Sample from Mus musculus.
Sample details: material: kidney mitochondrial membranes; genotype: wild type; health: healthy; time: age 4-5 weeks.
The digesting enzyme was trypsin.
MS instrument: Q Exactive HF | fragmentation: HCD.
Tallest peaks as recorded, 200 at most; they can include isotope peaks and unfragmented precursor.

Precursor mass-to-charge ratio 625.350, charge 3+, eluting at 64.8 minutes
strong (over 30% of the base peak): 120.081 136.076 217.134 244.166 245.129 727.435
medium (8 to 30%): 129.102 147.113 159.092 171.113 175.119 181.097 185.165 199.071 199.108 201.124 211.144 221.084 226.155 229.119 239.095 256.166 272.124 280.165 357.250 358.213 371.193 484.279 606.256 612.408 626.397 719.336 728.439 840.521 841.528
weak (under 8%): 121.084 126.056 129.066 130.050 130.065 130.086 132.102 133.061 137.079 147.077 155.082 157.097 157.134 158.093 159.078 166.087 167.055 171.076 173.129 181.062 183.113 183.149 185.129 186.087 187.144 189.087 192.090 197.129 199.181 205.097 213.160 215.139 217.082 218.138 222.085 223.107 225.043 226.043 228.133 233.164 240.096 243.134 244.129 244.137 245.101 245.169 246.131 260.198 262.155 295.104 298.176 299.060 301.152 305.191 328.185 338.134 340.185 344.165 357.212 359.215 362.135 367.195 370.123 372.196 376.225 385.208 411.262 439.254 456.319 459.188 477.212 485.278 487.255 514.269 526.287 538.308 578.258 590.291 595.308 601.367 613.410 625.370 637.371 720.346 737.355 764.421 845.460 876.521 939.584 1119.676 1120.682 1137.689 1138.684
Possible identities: {"ESYPFLPTVIDGVVLPK": "99%"}
PTMs: none
Elemental formula: C90H140N18O25
Calculated mass: 1873.0237 Da
Share of listed intensity explained: 73%
Cleavages seen: 10 of 16
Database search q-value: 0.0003
Protein match: Carboxylesterase 1D (Ces1d, Q8VCT4)
Taxon: Mus musculus
Residues the ladder does not order: E1-S2, Y3-L6, P7-T8, G12-V13
Identified fragments: imm Y = 136.076, y2 = 244.166, imm F = 120.081, int PF = 245.129, int PF-CO = 217.134, y7 = 727.435, y1-H2O = 129.102, y6 = 612.408, int PFL = 358.213, y8 = 840.521, int PT-H2O = 181.097, int DGV = 272.124, int DGVV = 371.193, y3 = 357.250, y2-H2O = 226.155, int PT = 199.108, int PTV-H2O = 280.165, y1 = 147.113, y7+i = 728.439, b6-H2O = 719.336, int PT-CO = 171.113, int VI-CO = 185.165, b5-H2O = 606.256, int TV = 201.124, b2-H2O = 199.071, int GVV = 256.166, int LP = 211.144, y8+i = 841.528, int ID = 229.119, y1-NH3 = 130.086, b4-H2O = 459.188, y9 = 939.584, int VIDG = 385.208, imm Y+i = 137.079, y6+i = 613.410, int TV-CO = 173.129, int PF+i = 246.131, int PTV = 298.176, b2 = 217.082, y11-H2O = 1119.676, y4 = 456.319, a2 = 189.087, y2+i = 245.169, int PTVID = 526.287, b6 = 737.355, int PF-CO+i = 218.138, int LPTV = 411.262, int GV = 157.097, int LP-CO = 183.149, y11 = 1137.689, int TV-H2O = 183.113, b6-H2O+i = 720.346, int VI = 213.160, y11-H2O+i = 1120.682, imm F+i = 121.084, b3-H2O = 362.135, int DGVV+i = 372.196, y11+i = 1138.684, int PFL+i = 359.215, int VID = 328.185